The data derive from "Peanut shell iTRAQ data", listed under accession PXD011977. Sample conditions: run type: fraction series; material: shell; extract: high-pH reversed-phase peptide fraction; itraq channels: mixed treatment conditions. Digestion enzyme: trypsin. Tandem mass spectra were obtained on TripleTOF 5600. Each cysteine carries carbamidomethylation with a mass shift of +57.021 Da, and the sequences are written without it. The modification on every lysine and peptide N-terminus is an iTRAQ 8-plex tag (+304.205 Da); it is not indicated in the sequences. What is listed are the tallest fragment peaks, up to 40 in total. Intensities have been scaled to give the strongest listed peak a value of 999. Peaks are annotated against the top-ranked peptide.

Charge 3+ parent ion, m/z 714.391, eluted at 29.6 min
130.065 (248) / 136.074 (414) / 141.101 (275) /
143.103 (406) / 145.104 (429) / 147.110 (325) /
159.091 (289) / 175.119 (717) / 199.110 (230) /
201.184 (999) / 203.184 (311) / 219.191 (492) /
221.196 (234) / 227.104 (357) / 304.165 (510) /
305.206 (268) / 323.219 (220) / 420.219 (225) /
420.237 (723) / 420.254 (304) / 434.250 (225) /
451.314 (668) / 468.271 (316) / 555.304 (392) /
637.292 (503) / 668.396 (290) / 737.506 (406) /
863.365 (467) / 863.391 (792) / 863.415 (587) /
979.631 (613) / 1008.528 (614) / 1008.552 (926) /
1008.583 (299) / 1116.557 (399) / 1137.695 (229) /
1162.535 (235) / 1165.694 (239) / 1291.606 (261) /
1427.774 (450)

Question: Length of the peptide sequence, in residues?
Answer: Its length is 12 residues.

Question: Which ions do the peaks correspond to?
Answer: 175.119 is y1, 304.165 is y2, 637.292 is y5, 863.391 is y7, 1162.535 is y9, 1291.606 is y10, 737.506 is b1, 979.631 is b3, 159.091 is W immonium

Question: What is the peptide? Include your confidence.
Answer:
1. KLEWLPEGFEER (prob. 0.99)